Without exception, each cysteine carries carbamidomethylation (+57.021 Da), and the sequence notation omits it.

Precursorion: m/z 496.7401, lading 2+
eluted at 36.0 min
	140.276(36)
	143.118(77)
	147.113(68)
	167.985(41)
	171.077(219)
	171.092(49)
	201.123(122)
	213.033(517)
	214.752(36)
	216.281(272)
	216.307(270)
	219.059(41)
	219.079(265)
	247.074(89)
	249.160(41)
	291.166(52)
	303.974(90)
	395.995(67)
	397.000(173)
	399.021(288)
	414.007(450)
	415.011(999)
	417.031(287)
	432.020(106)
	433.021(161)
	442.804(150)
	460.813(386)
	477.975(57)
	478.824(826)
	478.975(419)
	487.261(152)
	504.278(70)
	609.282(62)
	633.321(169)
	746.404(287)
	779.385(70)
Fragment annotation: y1 = 147.11; a2 = 219.08; b2 = 247.07; y3 = 291.17; y5 = 504.28; y6 = 633.32; y7 = 746.40
Proposed peptides:
1. DMLENVGSK (prob. 0.90)
Precursor mass error: +1.2 ppm
Explained intensity: 13%
Cleavages seen: 5 of 8
Source protein: 5'-nucleotidase, cytosolic IAa (nt5c1aa, A0A286Y9C9)
Position in protein: 37-45
Residues the ladder does not order: D1-M2, N5-V6, G7-S8

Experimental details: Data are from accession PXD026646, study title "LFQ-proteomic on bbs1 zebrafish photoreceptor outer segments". The biological material was derived from Danio rerio. Conditions of this sample: material: photoreceptor outer segments (retina); genotype: bbs1 knockout; time: adult, 5 months; extract: sucrose gradient enriched outer segments. The protein sample was treated with trypsin for digestion. Instrument used: Q Exactive HF. Fragmentation used: HCD.